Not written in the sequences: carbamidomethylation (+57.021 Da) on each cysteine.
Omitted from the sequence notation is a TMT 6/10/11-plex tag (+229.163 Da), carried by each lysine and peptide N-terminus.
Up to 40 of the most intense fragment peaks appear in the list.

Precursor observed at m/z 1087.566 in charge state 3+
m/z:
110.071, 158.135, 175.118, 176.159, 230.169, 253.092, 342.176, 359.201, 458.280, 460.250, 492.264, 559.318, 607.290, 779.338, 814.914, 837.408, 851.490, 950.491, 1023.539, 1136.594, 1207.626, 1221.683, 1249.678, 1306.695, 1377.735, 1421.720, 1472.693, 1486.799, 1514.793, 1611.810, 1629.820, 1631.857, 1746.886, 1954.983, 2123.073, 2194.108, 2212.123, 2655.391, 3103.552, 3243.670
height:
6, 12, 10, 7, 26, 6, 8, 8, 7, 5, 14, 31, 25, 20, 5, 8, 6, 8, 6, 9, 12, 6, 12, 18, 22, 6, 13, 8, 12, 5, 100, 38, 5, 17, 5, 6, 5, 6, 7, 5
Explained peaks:
| m/z | ion |
|---|---|
| 110.071 | H immonium |
| 175.118 | y(1) |
| 230.169 | whole tag |
| 253.092 | HD internal |
| 342.176 | y(3)-NH3 |
| 359.201 | y(3) |
| 460.250 | y(4) |
| 492.264 | b(2) |
| 559.318 | y(5) |
| 607.290 | b(3) |
| 779.338 | b(5) |
| 837.408 | y(7) |
| 950.491 | y(8) |
| 1136.594 | b(6) |
| 1207.626 | y(11) |
| 1221.683 | a(7) |
| 1249.678 | b(7) |
| 1306.695 | y(12) |
| 1377.735 | b(8) |
| 1421.720 | y(13) |
| 1486.799 | a(9) |
| 1514.793 | b(9) |
| 1611.810 | b(10)-H2O |
| 1629.820 | b(10) |
| 1631.857 | y(15) |
| 1746.886 | y(16) |
| 1954.983 | b(13) |
| 2123.073 | b(15)-H2O |
| 2194.108 | b(16)-H2O |
| 2212.123 | b(16) |
Peptide matches:
- FDDGDKIQHDPLDVSAVIYDVTPSR | 0.99
Modifications: only the fixed ones
Formula: C139[13C]8H228N34[15N]2O47
Calculated monoisotopic mass: 3259.6767 Da
Explained intensity: 86%
Organism: Nematostella vectensis
Neutral mass: 3259.676 Da
Residues whose order the peaks leave open: F1-D2, G4-D5, P11-L12, S15-A16, Y19-D20, P23-S24

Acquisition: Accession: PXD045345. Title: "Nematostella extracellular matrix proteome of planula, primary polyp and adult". Source species: Nematostella vectensis. Sample details: material: decellularized mesoglea (extracellular matrix). The digestion used trypsin. These spectra were measured on Q Exactive.